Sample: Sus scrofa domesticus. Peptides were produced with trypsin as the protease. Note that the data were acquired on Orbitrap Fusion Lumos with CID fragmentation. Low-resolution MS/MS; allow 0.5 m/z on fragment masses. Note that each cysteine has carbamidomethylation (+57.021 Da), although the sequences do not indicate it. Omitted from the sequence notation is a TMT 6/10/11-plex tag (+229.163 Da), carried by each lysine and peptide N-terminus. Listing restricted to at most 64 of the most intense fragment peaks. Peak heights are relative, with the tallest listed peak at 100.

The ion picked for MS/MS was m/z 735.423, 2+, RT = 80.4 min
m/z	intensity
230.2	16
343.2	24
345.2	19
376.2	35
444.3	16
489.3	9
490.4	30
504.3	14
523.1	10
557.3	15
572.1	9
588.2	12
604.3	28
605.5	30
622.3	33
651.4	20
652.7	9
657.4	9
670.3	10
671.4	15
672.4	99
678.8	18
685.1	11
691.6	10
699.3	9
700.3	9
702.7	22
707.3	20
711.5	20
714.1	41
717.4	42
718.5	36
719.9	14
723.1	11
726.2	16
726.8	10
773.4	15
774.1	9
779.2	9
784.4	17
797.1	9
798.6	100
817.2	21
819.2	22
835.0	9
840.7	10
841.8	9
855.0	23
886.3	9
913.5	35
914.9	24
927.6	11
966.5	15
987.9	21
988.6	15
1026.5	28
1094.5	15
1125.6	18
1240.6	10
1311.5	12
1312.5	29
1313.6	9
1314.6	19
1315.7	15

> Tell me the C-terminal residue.
Lysine (K)

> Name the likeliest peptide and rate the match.
DVLDFFQK (high)

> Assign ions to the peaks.
345.2 is b1 | 376.2 is y1 | 444.3 is b2 | 504.3 is y2 | 557.3 is b3 | 651.4 is y3 | 672.4 is b4 | 798.6 is y4 | 913.5 is y5 | 966.5 is b6 | 1026.5 is y6 | 1094.5 is b7 | 1125.6 is y7

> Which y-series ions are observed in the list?
y1, y2, y3, y4, y5, y6 and y7.

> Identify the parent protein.
Kynurenine 3-monooxygenase (KMO, Q9MZS9), residues 252 to 259 (not unique: other genes encoding it, 8).